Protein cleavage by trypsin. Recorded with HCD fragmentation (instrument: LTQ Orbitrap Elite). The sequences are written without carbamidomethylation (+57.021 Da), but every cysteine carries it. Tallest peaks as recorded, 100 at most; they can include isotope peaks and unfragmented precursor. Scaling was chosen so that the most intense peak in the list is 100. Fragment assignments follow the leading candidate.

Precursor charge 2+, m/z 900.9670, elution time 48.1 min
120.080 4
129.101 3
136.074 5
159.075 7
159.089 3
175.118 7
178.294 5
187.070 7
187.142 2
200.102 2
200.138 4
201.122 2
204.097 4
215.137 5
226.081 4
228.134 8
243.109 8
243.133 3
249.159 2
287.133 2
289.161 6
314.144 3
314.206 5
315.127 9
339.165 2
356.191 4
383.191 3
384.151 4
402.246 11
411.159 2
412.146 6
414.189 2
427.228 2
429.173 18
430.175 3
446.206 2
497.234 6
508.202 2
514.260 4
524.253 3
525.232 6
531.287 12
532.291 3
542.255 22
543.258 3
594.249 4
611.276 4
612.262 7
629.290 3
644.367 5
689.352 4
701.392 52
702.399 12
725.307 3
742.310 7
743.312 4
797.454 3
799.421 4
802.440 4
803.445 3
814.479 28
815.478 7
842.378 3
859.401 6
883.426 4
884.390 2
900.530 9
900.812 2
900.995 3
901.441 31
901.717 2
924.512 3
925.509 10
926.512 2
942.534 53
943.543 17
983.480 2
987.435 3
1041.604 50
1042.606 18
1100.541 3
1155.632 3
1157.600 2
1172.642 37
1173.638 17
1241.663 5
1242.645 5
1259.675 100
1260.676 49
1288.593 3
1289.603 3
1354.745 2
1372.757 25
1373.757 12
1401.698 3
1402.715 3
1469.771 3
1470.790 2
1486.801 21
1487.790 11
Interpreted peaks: 175.118: y1, 289.161: y2, 402.246: y3, 531.287: y4, 644.367: y5, 701.392: y6, 814.479: y7, 942.534: y8, 1041.604: y9, 1172.642: y10, 1259.675: y11, 1372.757: y12, 1486.801: y13, 187.070: b2, 315.127: b3, 429.173: b4, 542.255: b5, 629.290: b6, 859.401: b8, 1100.541: b10, 514.260: y4-NH3, 797.454: y7-NH3, 925.509: y8-NH3, 1241.663: y11-H2O, 1242.645: y11-NH3, 1354.745: y12-H2O, 1469.771: y13-NH3, 799.421: y14-NH3²⁺, 411.159: b4-H2O, 412.146: b4-NH3, 525.232: b5-NH3, 611.276: b6-H2O, 612.262: b6-NH3, 742.310: b7-H2O, 842.378: b8-NH3, 159.075: a2, 287.133: a3, 200.102: internal AQ, 200.138: internal NL-CO, 201.122: internal LS, 215.137: internal LE-CO, 228.134: internal NL, 243.109: internal QN, 243.133: internal LE, 314.144: internal AQN, 356.191: internal QNL, 427.228: internal AQNL, 446.206: internal NLSM, 430.175: b4 13C, 532.291: y4 13C, 543.258: b5 13C, 702.399: y6 13C, 743.312: b7-H2O 13C, 815.478: y7 13C, 926.512: y8-NH3 13C, 943.543: y8 13C, 1042.606: y9 13C, 1173.638: y10 13C, 1260.676: y11 13C, 1373.757: y12 13C
Candidate: DAQNLSMVQIGLEINR - firm
Modified residues: none | Formula: C75H129N23O26S | Calculated monoisotopic mass: 1799.9200 Da | Mass error: -0.3 ppm | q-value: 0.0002 | Residues whose order the peaks leave open: D1-A2